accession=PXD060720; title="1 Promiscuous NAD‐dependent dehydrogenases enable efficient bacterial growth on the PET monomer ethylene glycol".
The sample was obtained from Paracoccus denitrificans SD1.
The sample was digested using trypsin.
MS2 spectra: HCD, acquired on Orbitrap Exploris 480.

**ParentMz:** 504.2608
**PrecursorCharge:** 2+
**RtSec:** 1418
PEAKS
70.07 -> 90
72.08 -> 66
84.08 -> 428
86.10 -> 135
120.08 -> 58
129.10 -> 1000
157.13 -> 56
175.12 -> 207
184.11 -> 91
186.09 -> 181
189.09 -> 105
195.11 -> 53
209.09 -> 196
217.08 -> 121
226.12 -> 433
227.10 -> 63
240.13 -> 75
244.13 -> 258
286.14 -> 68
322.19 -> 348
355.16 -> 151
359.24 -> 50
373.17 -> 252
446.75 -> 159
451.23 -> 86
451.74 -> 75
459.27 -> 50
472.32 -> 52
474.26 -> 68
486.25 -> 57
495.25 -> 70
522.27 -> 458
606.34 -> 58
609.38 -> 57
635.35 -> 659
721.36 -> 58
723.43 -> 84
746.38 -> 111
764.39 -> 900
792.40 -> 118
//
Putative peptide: DKEIAEFR
Confidence in the match: 0.99
Modified residues: none | Mass error: -1.3 ppm | Backbone bonds with an ion: 7 of 7 | Source protein: NAD(P) transhydrogenase subunit alpha (Pden_4048, A1B9C0) | Position in protein: 402-409 | Organism: Paracoccus denitrificans
Assigned peaks:
* 175.12 = y1
* 322.19 = y2
* 451.23 = y3
* 522.27 = y4
* 635.35 = y5
* 764.39 = y6
* 446.75 = y7++
* 244.13 = b2
* 373.17 = b3
* 486.25 = b4
* 746.38 = y6-H2O
* 226.12 = b2-H2O
* 227.10 = b2-NH3
* 355.16 = b3-H2O
* 495.25 = precursor-H2O++
* 84.08 = Imm-K-NH3
* 86.10 = Imm-L/I
* 120.08 = Imm-F
Likely also present: SEADFAAAAR, 2+, precursor 504.74. Ions: b2 217.08, y5 459.27, y6 606.34, y7 721.36, y8 792.40